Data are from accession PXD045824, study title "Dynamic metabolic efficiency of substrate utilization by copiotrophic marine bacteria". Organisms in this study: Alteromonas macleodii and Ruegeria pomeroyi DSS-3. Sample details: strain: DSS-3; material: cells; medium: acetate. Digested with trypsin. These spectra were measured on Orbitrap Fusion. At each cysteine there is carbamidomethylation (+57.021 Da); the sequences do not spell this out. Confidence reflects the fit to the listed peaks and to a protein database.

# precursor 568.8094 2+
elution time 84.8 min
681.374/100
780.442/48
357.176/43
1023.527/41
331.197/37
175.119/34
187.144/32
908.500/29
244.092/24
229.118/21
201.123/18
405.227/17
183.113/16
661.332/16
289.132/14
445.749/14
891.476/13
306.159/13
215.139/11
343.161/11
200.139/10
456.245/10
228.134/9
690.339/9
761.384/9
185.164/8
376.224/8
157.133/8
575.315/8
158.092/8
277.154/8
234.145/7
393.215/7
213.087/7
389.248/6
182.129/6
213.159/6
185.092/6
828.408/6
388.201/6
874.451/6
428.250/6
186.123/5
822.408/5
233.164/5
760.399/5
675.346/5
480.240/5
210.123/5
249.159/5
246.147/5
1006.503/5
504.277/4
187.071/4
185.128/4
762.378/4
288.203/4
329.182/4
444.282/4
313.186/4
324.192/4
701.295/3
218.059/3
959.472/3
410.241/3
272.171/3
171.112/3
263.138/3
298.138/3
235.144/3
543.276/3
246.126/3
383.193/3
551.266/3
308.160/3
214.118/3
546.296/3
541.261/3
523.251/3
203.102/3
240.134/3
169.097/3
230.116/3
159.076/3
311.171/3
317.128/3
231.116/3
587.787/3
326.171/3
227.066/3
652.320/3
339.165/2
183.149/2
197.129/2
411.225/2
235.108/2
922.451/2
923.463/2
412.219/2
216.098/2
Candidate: IDQVIYVMR
Conf.: confident
Close rivals: nothing close
PTMs: none
Formula: C51H85N13O14S
Theoretical neutral mass: 1135.6060 Da
Mass error: -1.5 ppm
Intensity explained: 58%
Protein match: GTPase Era (era, Q5LVK9)
Residues: 229-237
Fragment ions: y1-NH3 at 158.092, y1 at 175.119, VI-CO internal at 185.164, QV-CO internal at 200.139, a2 at 201.123, VI internal at 213.159, DQ-CO internal at 216.098, QV internal at 228.134, b2 at 229.118, VM internal at 231.116, YV-CO internal at 235.144, DQ internal at 244.092, IY-CO internal at 249.159, YV internal at 263.138, IY internal at 277.154, y2-NH3 at 289.132, y2 at 306.159, a3 at 329.182, b3-H2O at 339.165, DQV internal at 343.161, b3 at 357.176, VIY internal at 376.224, y3-NH3 at 388.201, y3 at 405.227, b4 at 456.245, y4-NH3 at 551.266, y5 at 681.374, y6 at 780.442, y7-NH3 at 891.476, y7 at 908.500, y8-NH3 at 1006.503, y8 at 1023.527
Likely co-fragmented peptide: KVEADLDGLADADTIR [z=3] - y2 at 288.203, y3 at 389.248, b4 at 428.250, y4 at 504.277, b5 at 543.276, y5 at 575.315, y6 at 690.339, b8 at 828.408